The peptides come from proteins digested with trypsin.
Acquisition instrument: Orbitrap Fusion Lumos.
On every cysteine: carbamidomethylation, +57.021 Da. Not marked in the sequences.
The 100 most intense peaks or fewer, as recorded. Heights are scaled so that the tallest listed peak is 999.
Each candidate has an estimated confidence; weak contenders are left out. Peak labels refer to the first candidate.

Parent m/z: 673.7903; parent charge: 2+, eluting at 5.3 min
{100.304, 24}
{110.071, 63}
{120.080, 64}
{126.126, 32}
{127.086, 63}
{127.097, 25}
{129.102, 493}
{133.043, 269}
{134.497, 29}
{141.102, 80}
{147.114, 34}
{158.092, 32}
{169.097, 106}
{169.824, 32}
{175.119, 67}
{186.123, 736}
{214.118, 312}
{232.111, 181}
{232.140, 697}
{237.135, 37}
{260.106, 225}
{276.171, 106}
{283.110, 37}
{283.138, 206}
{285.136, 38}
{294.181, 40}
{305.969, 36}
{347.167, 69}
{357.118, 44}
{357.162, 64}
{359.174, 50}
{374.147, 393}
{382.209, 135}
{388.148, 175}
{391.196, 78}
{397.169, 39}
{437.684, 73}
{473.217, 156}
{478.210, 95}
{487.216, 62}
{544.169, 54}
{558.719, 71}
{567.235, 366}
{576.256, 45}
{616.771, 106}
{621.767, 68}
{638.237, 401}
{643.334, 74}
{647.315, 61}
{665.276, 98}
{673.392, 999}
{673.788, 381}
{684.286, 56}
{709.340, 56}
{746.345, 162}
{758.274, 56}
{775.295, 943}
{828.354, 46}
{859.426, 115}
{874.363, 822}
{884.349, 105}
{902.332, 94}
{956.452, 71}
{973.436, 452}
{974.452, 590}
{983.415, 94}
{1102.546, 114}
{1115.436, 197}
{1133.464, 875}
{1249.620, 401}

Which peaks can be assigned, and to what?
175.119 → y(1) +R
232.140 → y(2) +G
347.167 → y(3) +D
478.210 → y(4) +M
638.237 → y(5) +C
775.295 → y(6) +H
388.148 → y(6)++
874.363 → y(7) +V
437.684 → y(7)++
973.436 → y(8) +V
487.216 → y(8)++
1133.464 → y(9) +C
567.235 → y(9)++
616.771 → y(10)++ +V
214.118 → b(2) +NV
374.147 → b(3) +C
473.217 → b(4) +V
709.340 → b(6) +VH
1115.436 → b(9) +CMD
158.092 → y(1)-NH3
758.274 → y(6)-NH3
558.719 → y(9)-NH3++
357.118 → b(3)-NH3
186.123 → a(2)
665.276 → parent-NH3++
673.788 → parent++
232.111 → int(VC-CO)
237.135 → int(VH)
260.106 → int(VC)
359.174 → int(VCV)
110.071 → Imm-H
133.043 → Imm-C(cam)

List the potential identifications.
1. NVCVVHCMDGR - 99%

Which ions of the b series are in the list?
b2, b3, b4, b6 and b9.